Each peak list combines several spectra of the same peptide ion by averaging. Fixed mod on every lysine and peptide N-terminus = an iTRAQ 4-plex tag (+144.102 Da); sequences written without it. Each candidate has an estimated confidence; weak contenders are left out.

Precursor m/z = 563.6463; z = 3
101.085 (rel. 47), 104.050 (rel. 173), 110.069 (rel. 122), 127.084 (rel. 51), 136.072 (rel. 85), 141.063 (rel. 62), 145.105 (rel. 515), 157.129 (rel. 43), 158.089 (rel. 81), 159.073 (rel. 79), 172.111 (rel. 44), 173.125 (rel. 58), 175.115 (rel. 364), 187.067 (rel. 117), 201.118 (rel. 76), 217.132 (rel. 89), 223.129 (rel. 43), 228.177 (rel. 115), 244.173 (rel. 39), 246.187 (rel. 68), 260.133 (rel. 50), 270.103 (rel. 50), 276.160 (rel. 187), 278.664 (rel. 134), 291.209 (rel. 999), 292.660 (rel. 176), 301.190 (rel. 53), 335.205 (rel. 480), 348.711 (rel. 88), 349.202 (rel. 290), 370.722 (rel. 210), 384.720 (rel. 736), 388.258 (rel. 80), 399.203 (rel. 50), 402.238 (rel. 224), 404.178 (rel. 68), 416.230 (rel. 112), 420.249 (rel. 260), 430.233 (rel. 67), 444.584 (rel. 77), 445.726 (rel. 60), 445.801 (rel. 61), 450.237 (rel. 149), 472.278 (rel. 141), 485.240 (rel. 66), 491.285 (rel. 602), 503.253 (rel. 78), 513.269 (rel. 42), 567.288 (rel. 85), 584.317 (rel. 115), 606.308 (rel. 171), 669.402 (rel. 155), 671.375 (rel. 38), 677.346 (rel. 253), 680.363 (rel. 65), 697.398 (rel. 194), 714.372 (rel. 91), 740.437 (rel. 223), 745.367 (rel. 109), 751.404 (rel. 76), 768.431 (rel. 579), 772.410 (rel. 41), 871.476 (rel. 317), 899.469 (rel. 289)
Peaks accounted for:
Imm-M 104.050
intact tag 145.105
AD-CO internal 159.073
AD internal 187.067
b1 260.133
y1 291.209
b4^2+ 292.660
b5^2+ 349.202
b6^2+ 384.720
b2-NH3 399.203
y2-H2O 402.238
b2 416.230
y2 420.249
b7^2+ 450.237
y3 491.285
b4-NH3 567.288
b4 584.317
y4 606.308
a5 669.402
y5 677.346
b5-NH3 680.363
b5 697.398
a6 740.437
b6-NH3 751.404
b6 768.431
y6-H2O 772.410
a7 871.476
b7 899.469
Interpretation: DRPAIAMIADAEK
Probability: 99%
Monoisotopic mass: 1687.9171 Da
Backbone bonds with an ion: 11 of 12
Protein: Bifunctional L-3-cyanoalanine synthase/cysteine synthase C1, mitochondrial (CYSC1, Q9S757)
Position in protein: 91-103
Protein's organism: Arabidopsis thaliana

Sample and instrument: The analysed material came from Arabidopsis thaliana. Tandem mass spectra were obtained by HCD.